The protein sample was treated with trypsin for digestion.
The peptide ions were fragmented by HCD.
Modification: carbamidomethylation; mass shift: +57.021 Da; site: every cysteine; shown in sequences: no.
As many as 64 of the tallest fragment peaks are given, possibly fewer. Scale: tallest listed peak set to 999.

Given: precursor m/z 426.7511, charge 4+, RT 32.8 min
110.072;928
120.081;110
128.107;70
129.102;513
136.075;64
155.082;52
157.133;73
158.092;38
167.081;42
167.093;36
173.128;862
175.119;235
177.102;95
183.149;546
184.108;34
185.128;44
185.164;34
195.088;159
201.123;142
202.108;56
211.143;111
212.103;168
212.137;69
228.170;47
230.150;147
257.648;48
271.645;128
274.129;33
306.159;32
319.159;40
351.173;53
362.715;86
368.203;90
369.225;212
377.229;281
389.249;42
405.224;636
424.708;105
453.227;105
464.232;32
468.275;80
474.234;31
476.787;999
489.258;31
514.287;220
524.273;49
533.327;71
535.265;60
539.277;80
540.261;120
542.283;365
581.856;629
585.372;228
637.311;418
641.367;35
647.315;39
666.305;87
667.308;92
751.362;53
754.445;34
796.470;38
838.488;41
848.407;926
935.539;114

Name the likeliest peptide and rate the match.
HGPLHPIPNRPVLTR (almost certain, 99%)

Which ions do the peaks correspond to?
110.072 [H immonium], 155.082 [int(GP)], 158.092 [y1-NH3], 167.093 [a2], 175.119 [y1], 183.149 [int(PL-CO)], 184.108 [int(PN-CO)], 195.088 [b2], 211.143 [int(PL)], 212.103 [int(PN)], 271.645 [b5^2+], 274.129 [b3-H2O], 368.203 [int(PNR)], 377.229 [a4], 389.249 [y3], 405.224 [b4], 468.275 [y8-NH3^2+], 476.787 [y8^2+], 514.287 [a5], 524.273 [b5-H2O], 533.327 [y9^2+], 542.283 [b5], 581.856 [y10^2+], 585.372 [y5], 838.488 [y7-NH3], 935.539 [y8-NH3]

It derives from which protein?
PR domain zinc finger protein 10 (PRDM10, Q9NQV6), residues 189 to 203.